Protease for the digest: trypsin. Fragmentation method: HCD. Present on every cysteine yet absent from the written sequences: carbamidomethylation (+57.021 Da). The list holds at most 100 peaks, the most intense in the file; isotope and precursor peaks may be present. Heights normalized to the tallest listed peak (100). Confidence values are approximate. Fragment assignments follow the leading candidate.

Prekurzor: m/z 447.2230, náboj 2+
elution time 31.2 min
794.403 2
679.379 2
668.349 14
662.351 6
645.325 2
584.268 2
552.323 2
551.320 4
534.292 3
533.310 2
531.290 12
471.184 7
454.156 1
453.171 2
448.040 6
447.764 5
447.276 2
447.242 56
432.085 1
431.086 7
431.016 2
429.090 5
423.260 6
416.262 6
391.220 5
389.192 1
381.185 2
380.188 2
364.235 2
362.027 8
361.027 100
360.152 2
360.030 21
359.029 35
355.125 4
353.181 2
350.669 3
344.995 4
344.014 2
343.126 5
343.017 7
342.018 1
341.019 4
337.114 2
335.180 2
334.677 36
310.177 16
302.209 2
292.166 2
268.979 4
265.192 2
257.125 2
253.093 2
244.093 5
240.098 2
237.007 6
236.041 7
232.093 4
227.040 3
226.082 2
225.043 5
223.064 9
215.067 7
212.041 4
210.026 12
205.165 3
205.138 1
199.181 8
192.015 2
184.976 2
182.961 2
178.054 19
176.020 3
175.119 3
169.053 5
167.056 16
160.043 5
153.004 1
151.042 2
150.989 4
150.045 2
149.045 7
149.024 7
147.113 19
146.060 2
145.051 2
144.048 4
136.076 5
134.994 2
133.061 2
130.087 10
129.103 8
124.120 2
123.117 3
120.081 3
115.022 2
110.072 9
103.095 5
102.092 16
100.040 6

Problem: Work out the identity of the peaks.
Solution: 147.113 is y1 +K | 310.177 is y2 +Y | 423.260 is y3 +L | 551.320 is y4 +Q | 679.379 is y5 +Q | 794.403 is y6 +D | 100.040 is b1 +[Acetyl]-G | 215.067 is b2 +D | 343.126 is b3 +Q | 471.184 is b4 +Q | 584.268 is b5 +L | 129.103 is y1-H2O | 130.087 is y1-NH3 | 292.166 is y2-H2O | 533.310 is y4-H2O | 534.292 is y4-NH3 | 662.351 is y5-NH3 | 389.192 is y6-NH3(2+) | 453.171 is b4-H2O | 454.156 is b4-NH3 | 136.076 is imm(Y) | 552.323 is y4 iso1

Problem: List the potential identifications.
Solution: [Acetyl]-GDQQLYK
Match confidence: almost certain